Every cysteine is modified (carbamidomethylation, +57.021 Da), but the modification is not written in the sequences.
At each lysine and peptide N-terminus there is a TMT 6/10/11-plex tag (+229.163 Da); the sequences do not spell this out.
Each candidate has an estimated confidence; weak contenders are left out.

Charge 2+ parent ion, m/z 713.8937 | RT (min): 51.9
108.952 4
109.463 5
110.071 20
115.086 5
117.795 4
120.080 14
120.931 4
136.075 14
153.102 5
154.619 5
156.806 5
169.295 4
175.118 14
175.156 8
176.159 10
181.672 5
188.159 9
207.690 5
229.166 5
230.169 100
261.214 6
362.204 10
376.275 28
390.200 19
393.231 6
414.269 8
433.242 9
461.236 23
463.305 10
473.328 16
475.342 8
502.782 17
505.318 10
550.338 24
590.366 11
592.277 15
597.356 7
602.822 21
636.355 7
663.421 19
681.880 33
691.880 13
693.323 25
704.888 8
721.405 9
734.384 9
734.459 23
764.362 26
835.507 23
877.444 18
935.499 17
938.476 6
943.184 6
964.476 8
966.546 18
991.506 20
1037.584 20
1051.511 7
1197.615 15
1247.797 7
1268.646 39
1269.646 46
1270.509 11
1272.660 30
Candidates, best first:
1. CAMTALSSK: 0.99
Modifications: only the fixed ones; Calculated monoisotopic mass: 1425.7726 Da; Error: +0.2 ppm; Explained intensity: 45%; Backbone bonds with an ion: 8 of 8; Protein: T-complex protein 1 subunit eta (CCT7, A0ABI7X8I1); Species: Felis catus; Residues the ladder does not order: none
Ions assigned:
376.28: y1
463.31: y2
550.34: y3
663.42: y4
734.46: y5
835.51: y6
966.55: y7
1037.58: y8
390.20: b1
461.24: b2
592.28: b3
693.32: b4
764.36: b5
877.44: b6
964.48: b7
1051.51: b8
362.20: a1
433.24: a2
704.89: p-H2O++
230.17: tag ion

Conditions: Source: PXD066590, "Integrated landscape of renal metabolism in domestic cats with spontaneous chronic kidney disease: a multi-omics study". This one is from Felis catus. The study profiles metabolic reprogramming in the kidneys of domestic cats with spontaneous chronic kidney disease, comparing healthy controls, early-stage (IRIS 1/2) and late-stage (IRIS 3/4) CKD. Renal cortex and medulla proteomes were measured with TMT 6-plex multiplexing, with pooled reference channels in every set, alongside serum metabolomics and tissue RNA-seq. Recorded for this sample: material: kidney cortex. The proteins were cleaved with trypsin. Measured on Orbitrap Fusion Lumos.